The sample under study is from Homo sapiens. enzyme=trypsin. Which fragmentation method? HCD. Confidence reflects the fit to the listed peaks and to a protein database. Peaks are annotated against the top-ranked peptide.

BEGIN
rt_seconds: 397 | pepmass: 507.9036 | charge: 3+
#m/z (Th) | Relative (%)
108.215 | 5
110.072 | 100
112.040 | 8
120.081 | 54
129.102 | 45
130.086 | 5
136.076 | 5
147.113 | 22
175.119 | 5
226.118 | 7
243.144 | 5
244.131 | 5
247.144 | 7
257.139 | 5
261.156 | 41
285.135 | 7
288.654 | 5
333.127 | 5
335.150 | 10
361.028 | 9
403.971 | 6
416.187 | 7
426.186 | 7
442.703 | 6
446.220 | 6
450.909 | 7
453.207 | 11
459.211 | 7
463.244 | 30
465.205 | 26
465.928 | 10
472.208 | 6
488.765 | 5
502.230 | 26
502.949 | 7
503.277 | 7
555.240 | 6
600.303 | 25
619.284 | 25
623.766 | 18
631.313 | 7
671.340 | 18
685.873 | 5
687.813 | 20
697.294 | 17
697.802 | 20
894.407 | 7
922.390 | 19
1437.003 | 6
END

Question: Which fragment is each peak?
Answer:
y1 +K 147.113
y3 +C(+57.02)R 463.244
y4 +H 600.303
y5 +A 671.340
y6++ +C(+57.02) 416.187
y9++ +RYS 619.284
y10++ +H 687.813
b2 +FH 285.135
b6++ 426.186
b7 +A 922.390
y1-H2O 129.102
y1-NH3 130.086
y3-NH3 446.220
a2 257.139
a7 894.407
precursor-NH3+++ 502.230
immonium H 110.072
immonium F 120.081
immonium Y 136.076

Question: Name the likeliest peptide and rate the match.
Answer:
1) FHRYSC(+57.02)AHC(+57.02)RK, 0.99

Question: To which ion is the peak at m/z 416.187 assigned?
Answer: For m/z 416.187, the assignment is y6++: the last 6 residues (CAHCRK), charge 2+.

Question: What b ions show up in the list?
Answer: b2, b6 and b7.

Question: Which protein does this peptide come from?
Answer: E3 SUMO-protein ligase ZNF451 (ZNF451, Q9Y4E5), residues 633 to 643.

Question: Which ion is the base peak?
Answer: That's immonium H at m/z 110.072, in other words the immonium ion of histidine.